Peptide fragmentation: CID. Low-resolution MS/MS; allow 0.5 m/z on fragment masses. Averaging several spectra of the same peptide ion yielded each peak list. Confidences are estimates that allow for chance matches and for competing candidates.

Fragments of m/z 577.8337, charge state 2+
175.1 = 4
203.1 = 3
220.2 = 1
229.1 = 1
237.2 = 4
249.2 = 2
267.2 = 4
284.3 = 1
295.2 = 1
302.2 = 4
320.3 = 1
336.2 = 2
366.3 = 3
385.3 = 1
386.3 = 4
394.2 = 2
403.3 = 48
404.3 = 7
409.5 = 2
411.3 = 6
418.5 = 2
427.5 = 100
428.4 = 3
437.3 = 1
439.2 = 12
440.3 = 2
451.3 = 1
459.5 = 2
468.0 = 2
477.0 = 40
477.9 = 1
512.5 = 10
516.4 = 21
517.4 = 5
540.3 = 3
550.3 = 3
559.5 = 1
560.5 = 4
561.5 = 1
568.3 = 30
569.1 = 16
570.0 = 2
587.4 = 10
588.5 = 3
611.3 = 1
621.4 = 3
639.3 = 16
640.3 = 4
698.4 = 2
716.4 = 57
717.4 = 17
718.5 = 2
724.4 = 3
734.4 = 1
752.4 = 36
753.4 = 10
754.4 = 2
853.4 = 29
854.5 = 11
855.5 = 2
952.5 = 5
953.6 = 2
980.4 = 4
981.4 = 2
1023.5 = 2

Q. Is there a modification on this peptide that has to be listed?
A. None.

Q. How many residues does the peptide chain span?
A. Its length is 10 residues.

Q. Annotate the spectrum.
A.
716.4,y6
403.3,y3
752.4,b7
516.4,y4
717.4,y6 isotope
639.3,b6
439.2,b4
753.4,b7 isotope
512.5,y9^2
404.3,y3 isotope
411.3,a4
517.4,y4 isotope
952.5,a9
640.3,b6 isotope
980.4,b9
175.1,y1
540.3,b5
621.4,b6-H2O
724.4,a7
698.4,y6-H2O
440.3,b4 isotope
981.4,b9 isotope

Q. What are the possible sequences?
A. MPLPTVLLDR
Match confidence: 0.98